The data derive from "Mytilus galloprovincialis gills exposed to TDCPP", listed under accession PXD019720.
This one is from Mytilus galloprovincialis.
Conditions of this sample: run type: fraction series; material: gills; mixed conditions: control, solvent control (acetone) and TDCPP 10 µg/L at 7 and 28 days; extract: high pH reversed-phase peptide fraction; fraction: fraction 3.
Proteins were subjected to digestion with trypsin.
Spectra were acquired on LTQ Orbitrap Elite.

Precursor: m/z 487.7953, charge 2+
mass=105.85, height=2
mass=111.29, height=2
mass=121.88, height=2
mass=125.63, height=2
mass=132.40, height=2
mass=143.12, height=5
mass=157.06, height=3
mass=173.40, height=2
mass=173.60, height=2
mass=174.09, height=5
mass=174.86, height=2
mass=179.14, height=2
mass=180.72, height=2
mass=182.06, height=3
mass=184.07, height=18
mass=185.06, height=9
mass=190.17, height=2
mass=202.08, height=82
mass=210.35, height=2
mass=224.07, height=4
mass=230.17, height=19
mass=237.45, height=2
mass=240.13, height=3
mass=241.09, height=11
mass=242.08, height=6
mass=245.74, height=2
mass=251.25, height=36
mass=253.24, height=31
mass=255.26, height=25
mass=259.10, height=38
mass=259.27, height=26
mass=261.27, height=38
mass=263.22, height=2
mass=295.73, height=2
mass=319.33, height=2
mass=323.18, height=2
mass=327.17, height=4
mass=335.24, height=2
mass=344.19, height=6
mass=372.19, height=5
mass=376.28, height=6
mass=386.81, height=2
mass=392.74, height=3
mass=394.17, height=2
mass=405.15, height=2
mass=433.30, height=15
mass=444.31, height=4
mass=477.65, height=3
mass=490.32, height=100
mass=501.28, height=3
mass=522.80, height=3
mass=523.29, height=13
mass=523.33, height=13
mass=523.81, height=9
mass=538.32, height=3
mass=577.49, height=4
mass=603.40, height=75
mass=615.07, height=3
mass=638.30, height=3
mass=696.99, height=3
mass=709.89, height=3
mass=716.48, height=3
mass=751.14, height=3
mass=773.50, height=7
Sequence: NSGIIGGK(+229.16)
Probability correct: 99%
PTMs: a TMT 6/10/11-plex tag on K8
Elemental formula: C39[13C]4H76N11[15N]O13
Monoisotopic mass: 973.5759 Da
Cleavages seen: 6 of 7
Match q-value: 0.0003
Observed mass: 973.576 Da
Identified fragments:
* 174.09 = a2
* 184.07 = b2-H2O
* 185.06 = b2-NH3
* 202.08 = b2
* 230.17 = cleaved tag
* 241.09 = b3-H2O
* 242.08 = b3-NH3
* 259.10 = b3
* 344.19 = a4
* 372.19 = b4
* 376.28 = y1
* 433.30 = y2
* 490.32 = y3
* 603.40 = y4
* 716.48 = y5
* 773.50 = y6